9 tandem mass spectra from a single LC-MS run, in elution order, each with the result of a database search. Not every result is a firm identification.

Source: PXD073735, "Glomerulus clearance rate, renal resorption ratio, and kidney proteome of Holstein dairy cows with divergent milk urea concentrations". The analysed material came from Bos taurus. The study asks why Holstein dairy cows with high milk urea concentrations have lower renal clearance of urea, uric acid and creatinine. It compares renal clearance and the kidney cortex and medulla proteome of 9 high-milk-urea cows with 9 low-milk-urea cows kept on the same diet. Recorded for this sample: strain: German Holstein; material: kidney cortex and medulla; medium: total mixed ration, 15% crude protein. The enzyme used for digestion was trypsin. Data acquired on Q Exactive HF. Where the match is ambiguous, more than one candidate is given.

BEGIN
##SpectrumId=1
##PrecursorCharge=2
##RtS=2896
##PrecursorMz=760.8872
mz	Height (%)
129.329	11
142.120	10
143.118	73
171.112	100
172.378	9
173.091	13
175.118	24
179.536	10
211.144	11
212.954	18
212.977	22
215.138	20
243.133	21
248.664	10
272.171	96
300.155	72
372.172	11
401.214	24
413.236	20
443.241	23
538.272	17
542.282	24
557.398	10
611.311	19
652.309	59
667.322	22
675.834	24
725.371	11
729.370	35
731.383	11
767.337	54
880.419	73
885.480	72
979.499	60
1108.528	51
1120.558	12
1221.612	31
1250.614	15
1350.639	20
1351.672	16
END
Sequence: AVELEVLDNHEPR (very high)
Theoretical neutral mass: 1519.7631 Da
Explained intensity: 76%
Cleavages seen: 12 of 12
Protein match: ACOT2 protein (ACOT2, A6QQA9)
Species: Bos taurus
Neutral mass: 1519.760 Da
Fragment annotation:
  143.118 a2
  171.112 b2
  175.118 y1
  215.138 int. EL-CO
  243.133 int. EL
  272.171 y2
  300.155 b3
  372.172 int. ELE
  401.214 y3
  413.236 b4
  538.272 y4
  542.282 b5
  611.311 y10^2
  652.309 y5
  667.322 y11-NH3^2
  675.834 y11^2
  725.371 y12^2
  767.337 y6
  880.419 y7
  979.499 y8
  1108.528 y9
  1120.558 b10
  1221.612 y10
  1350.639 y11

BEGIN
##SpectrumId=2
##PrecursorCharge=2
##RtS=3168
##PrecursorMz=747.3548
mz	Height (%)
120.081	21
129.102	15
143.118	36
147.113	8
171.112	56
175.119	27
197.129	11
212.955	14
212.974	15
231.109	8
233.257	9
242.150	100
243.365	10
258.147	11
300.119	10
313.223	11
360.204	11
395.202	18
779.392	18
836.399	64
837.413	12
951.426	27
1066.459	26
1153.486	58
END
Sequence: GLAVSDN[Deamidated]GPC[Propionamide]LGYR (very high)
Theoretical neutral mass: 1492.6980 Da
Explained intensity: 72%
Cleavages seen: 9 of 13
Protein match: Long-chain-fatty-acid--CoA ligase (ACSL5, A0AAA9U1A1)
Species: Bos taurus
Neutral mass: 1492.695 Da
Fragment annotation:
  143.118 a2
  171.112 b2
  175.119 y1
  242.150 b3
  395.202 y3
  779.392 y6
  836.399 y7
  951.426 y8
  1066.459 y9
  1153.486 y10

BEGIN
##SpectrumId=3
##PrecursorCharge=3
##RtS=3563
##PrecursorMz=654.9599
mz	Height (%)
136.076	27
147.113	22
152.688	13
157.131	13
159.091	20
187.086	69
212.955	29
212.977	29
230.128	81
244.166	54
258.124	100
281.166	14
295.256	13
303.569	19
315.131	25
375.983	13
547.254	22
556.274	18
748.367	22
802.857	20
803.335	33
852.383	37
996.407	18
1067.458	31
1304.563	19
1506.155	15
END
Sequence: AWVWNTHADFADEC[Propionamide]PK as its M+2 isotope (high)
Theoretical neutral mass: 1959.8574 Da
Explained intensity: 46%
Cleavages seen: 5 of 15
Protein match: Ran-specific GTPase-activating protein (RANBP1, Q3T0M7)
Species: Bos taurus
Neutral mass: 1961.858 Da (M+2 peak)
Fragment annotation:
  147.113 y1
  159.091 immonium W
  230.128 a2
  244.166 y2
  258.124 b2
  547.254 y4
  852.383 y14^2
  1304.563 y11

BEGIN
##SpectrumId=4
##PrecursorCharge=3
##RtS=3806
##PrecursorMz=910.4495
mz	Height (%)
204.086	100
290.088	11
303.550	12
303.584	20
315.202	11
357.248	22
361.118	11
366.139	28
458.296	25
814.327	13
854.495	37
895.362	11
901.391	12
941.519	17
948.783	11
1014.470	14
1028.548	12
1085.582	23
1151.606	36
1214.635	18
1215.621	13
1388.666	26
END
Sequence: VTPQSSDN[Deamidated]GQLLVC[Propionamide]EGSSPALDTPIK as its M+1 isotope (moderate)
Neutral mass: 2728.327 Da (M+1 peak)
Fragment annotation:
  357.248 y3
  361.118 int. C[Propionamide]EG
  458.296 y4
  854.495 y8
  941.519 y9
  1028.548 y10
  1085.582 y11
  1214.635 y12
  1388.666 y13

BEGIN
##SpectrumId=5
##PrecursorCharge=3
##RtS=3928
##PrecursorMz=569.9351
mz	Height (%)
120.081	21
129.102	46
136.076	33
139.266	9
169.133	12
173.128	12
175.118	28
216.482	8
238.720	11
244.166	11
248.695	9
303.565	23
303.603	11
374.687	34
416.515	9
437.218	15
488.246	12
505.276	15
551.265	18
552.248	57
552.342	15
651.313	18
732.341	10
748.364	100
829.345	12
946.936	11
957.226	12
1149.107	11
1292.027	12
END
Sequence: GAEEMETVIPVDVM[Dioxidation]R (low)
Neutral mass: 1706.783 Da
Fragment annotation:
  175.118 y1
  374.687 y6^2
  437.218 y3
  552.248 y4
  651.313 y5
  748.364 y6
  829.345 b8-H2O

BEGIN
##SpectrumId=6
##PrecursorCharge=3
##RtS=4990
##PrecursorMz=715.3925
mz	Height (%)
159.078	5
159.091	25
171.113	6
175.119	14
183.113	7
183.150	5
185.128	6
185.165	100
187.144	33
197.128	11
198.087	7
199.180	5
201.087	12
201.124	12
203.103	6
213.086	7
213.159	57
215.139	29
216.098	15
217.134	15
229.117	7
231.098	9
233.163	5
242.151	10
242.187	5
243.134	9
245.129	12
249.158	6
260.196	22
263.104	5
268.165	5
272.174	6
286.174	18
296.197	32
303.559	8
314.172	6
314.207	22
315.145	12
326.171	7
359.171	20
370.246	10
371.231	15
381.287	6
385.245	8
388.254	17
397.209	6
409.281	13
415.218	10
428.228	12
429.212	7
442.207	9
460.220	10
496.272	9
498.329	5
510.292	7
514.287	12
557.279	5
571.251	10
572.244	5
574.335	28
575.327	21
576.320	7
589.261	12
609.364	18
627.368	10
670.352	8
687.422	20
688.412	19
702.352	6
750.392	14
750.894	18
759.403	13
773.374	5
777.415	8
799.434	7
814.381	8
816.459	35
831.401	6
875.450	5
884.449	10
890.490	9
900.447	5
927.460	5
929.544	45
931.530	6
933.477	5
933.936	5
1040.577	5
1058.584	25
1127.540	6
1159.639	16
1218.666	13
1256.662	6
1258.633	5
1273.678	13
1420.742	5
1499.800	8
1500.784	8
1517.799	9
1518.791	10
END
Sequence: IVTIAEPFNTELQ[Deamidated]LWQIK (high)
Theoretical neutral mass: 2143.1565 Da
Explained intensity: 76%
Cleavages seen: 14 of 17
Protein match: Glutamyl aminopeptidase (ENPEP, Q32LQ0)
Species: Bos taurus
Neutral mass: 2143.156 Da
Fragment annotation:
  159.091 immonium W
  183.113 int. VT-H2O
  185.128 int. IA
  185.165 a2
  187.144 int. TI-CO
  197.128 int. TI-H2O
  198.087 int. NT-H2O
  201.087 int. AE
  201.124 int. VT
  203.103 int. TE-CO
  213.086 int. TE-H2O
  213.159 b2
  215.139 int. TI
  216.098 int. NT
  217.134 int. PF-CO
  231.098 int. TE
  242.151 int. QI
  242.187 y2-H2O
  243.134 int. EL
  245.129 int. PF
  260.196 y2
  268.165 int. TIA-H2O
  286.174 int. TIA
  296.197 b3-H2O
  314.172 int. IAE
  314.207 b3
  315.145 int. WQ
  359.171 int. PFN
  370.246 y3-H2O
  371.231 y3-NH3
  385.245 int. VTIA
  388.254 y3
  409.281 b4-H2O
  415.218 int. TIAE
  428.228 int. LWQ
  429.212 int. Q[Deamidated]LW
  460.220 int. PFNT
  498.329 b5
  574.335 y4
  589.261 int. PFNTE
  609.364 b6-H2O
  627.368 b6
  687.422 y5
  750.392 y12-H2O^2
  750.894 y12-NH3^2
  759.403 y12^2
  799.434 y6-NH3
  816.459 y6
  929.544 y7
  1040.577 y8-H2O
  1058.584 y8
  1159.639 y9
  1256.662 y10-NH3
  1273.678 y10
  1420.742 y11
  1499.800 y12-H2O
  1500.784 y12-NH3
  1517.799 y12
  1518.791 y12 M+1

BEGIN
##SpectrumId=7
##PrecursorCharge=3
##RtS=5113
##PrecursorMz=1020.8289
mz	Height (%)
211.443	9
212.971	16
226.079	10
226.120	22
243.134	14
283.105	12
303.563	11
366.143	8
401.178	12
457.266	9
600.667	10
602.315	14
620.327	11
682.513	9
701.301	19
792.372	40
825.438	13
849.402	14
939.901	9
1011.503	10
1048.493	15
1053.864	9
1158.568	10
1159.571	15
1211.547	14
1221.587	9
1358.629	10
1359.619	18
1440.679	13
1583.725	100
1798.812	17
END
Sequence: GNQTENVYIELTLPQFYSFLHEMER as its M+2 isotope (high)
Theoretical neutral mass: 3057.4542 Da
Explained intensity: 57%
Cleavages seen: 7 of 24
Protein match: COMM domain-containing protein 7 (COMMD7, Q3MHX1)
Species: Bos taurus
Neutral mass: 3059.465 Da (M+2 peak)
Fragment annotation:
  226.120 int. PQ
  243.134 int. IE
  283.105 b3-NH3
  401.178 b4
  457.266 int. IELT
  701.301 y5
  792.372 y12^2
  1011.503 y16-H2O^2
  1048.493 y8
  1158.568 y18^2
  1211.547 y9
  1358.629 y10
  1583.725 y12

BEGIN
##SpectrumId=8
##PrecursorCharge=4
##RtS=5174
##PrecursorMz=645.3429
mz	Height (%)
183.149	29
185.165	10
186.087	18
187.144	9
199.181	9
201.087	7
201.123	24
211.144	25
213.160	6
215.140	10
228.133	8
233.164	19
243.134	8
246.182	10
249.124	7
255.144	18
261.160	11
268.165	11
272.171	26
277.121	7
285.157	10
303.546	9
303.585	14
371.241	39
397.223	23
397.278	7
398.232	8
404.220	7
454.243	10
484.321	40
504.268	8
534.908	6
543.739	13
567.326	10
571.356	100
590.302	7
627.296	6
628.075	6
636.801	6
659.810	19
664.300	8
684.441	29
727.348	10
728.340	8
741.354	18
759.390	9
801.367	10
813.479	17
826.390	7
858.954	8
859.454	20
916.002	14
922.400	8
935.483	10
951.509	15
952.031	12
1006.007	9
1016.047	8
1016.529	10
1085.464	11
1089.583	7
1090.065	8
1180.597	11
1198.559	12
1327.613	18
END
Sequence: GLPLWPPFNHAEEYLEISLVPR as its M+1 isotope (high)
Theoretical neutral mass: 2576.3427 Da
Explained intensity: 38%
Cleavages seen: 9 of 21
Protein match: Carboxylic ester hydrolase (CES3, F1MI11)
Species: Bos taurus
Neutral mass: 2577.342 Da (M+1 peak)
Fragment annotation:
  255.144 y2-NH3
  268.165 b3
  272.171 y2
  371.241 y3
  397.223 int. PLW
  398.232 y7-H2O^2
  484.321 y4
  567.326 b5
  571.356 y5
  684.441 y6
  813.479 y7
  826.390 b14^2
  1006.007 y17^2
  1090.065 y18-H2O^2

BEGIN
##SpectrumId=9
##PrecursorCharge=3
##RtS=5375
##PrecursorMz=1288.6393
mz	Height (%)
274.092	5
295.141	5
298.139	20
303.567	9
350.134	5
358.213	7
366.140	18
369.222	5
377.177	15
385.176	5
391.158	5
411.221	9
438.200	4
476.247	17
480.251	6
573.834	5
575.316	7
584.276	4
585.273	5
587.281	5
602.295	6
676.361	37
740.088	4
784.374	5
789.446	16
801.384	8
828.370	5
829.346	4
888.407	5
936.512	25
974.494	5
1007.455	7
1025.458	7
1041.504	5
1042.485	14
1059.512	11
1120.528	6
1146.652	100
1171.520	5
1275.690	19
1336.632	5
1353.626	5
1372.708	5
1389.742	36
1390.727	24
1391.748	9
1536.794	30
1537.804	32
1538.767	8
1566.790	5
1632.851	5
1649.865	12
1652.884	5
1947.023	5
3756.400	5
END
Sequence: GNSPVFNETLFFN[Deamidated]VFDSPAELFNEPIFITVVDSR as its M+1 isotope (low); GNSPVFNETLFFNVFDSPAELFNEPIFITVVDSR as its M+2 isotope (very low)
The 1 Da shift has two readings: isotope or deamidation.
Protein match: Dysferlin (DYSF, A6QQP7)
Species: Bos taurus
Neutral mass: 3862.896 Da (M+1 peak)
Fragment annotation (first sequence):
  298.139 int. PAE
  350.134 int. FDS
  358.213 int. PIF
  377.177 y3
  391.158 int. FNE
  411.221 int. PAEL
  438.200 b5-NH3
  476.247 y4
  573.834 y10^2
  575.316 y5
  584.276 b6-H2O
  585.273 b6-NH3
  587.281 int. PVFNE
  602.295 b6
  676.361 y6
  789.446 y7
  936.512 y8
  1041.504 b10-H2O
  1042.485 b10-NH3
  1059.512 b10
  1146.652 y10
  1275.690 y11
  1336.632 b12-NH3
  1372.708 y12-NH3
  1389.742 y12
  1536.794 y13
  1537.804 y13 M+1
  1632.851 y14-NH3
  1649.865 y14
  1947.023 y17